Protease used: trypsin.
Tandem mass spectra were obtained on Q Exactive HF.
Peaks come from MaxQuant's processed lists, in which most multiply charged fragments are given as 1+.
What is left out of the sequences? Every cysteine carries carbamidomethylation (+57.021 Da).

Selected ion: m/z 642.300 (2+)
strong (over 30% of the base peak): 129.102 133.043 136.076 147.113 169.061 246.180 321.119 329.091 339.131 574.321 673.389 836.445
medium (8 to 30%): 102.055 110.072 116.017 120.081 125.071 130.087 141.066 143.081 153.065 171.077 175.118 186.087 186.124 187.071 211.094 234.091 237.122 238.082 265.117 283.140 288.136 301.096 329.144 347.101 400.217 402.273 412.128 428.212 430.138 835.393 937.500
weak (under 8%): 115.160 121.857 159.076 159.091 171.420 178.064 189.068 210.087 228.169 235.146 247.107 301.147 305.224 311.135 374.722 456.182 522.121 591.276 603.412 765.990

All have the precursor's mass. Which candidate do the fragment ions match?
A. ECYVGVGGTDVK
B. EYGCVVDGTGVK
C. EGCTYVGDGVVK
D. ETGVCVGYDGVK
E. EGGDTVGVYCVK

Best fit: C

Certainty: 99%
Annotated peaks: 133.043 -> immonium C(cam) | 129.102 -> y1-H2O+ | 574.321 -> y6+ | 329.091 -> b3-H2O+ | 673.389 -> y7+ | 147.113 -> y1+ | 246.180 -> y2+ | 136.076 -> immonium Y | 836.445 -> y8+ | 169.061 -> b2-H2O+ | 329.144 -> int. VGDG | 130.087 -> y1-NH3+ | 937.500 -> y9+ | 402.273 -> y4+ | 102.055 -> a1+ | 430.138 -> b4-H2O+ | 347.101 -> b3+ | 187.071 -> b2+ | 159.076 -> a2+ | 228.169 -> y2-H2O+